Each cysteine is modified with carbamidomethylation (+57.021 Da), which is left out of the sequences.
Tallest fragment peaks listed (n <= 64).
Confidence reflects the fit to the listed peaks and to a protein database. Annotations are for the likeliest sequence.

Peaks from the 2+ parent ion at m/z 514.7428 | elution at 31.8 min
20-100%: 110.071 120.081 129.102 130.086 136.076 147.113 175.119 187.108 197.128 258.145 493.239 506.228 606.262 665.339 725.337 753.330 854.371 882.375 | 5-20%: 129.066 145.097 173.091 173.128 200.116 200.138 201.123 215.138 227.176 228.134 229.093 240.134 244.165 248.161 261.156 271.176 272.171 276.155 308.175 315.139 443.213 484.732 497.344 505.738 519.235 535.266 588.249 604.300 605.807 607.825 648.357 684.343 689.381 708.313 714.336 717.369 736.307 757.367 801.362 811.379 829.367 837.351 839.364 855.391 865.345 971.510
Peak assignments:
120.081 → imm. F
129.102 → y1-H2O+
130.086 → y1-NH3+
147.113 → y1+
200.116 → b1+
258.145 → y2-H2O+
276.155 → y2+
315.139 → b2+
493.239 → y4-NH3+
505.738 → prec-H2O++
506.228 → prec-NH3++
519.235 → b4+
588.249 → b5-H2O+
606.262 → b5+
714.336 → y6+
725.337 → a6+
736.307 → b6-NH3+
753.330 → b6+
829.367 → y7+
865.345 → b7-NH3+
882.375 → b7+
What it could be:
- [+43.0058]-RDFGSFEK	fairly high
Chemical formula: C45H65N13O15; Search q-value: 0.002; From protein: Superoxide dismutase [Mn], mitochondrial (Sod2, P09671); Protein positions: 123-130; Order taken from the database: F3-G4

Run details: The study's record names Homo sapiens and Mus musculus. The proteins underwent trypsin digestion. Precursor fragmentation: HCD.